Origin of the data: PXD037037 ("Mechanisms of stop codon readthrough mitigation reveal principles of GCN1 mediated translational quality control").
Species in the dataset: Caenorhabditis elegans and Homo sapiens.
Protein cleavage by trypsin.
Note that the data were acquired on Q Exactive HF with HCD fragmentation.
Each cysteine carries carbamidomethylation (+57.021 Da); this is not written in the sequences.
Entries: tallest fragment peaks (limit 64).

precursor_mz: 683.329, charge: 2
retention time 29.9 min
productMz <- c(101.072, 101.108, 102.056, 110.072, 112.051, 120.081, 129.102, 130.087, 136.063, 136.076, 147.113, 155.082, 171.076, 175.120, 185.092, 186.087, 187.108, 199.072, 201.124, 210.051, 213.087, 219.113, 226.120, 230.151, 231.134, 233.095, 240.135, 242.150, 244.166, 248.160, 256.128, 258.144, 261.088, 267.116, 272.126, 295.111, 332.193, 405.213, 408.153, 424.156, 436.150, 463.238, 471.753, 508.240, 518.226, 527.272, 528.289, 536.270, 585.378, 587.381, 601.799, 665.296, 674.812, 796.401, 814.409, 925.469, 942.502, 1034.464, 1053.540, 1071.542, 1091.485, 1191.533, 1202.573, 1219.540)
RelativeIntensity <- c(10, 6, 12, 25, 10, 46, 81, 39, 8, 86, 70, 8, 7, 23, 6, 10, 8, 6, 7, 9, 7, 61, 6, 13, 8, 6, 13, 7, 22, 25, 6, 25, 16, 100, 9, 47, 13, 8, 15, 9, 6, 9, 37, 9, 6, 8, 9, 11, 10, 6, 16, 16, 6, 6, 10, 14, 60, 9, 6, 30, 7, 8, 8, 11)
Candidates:
* YMEPVREEGQK - 0.99
Modified residues: none | Molecular formula: C58H92N16O20S | Calculated monoisotopic mass: 1364.6395 Da | Matched intensity: 63% | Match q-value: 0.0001 | Measured neutral mass: 1364.643 Da
Fragment matches: 267.116 [a(2)]; 136.076 [Y immonium]; 129.102 [y(1)-H2O]; 147.113 [y(1)]; 942.502 [y(8)]; 295.111 [b(2)]; 130.087 [y(1)-NH3]; 471.753 [y(8) 2+]; 1071.542 [y(9)]; 258.144 [y(2)-NH3]; 601.799 [y(10) 2+]; 261.088 [internal-ME]; 925.469 [y(8)-NH3]; 332.193 [y(3)]; 102.056 [E immonium]; 536.270 [y(9) 2+]; 1219.540 [b(10)]; 186.087 [internal-GQ]; 101.072 [Q immonium]; 1034.464 [b(8)]; 424.156 [b(3)]; 463.238 [y(8)-NH3 2+]; 1202.573 [y(10)]; 527.272 [y(9)-H2O 2+]; 1091.485 [b(9)]; 674.812 [parent-NH3 2+]; 233.095 [internal-ME-CO]; 101.108 [K immonium]; 1053.540 [y(9)-H2O]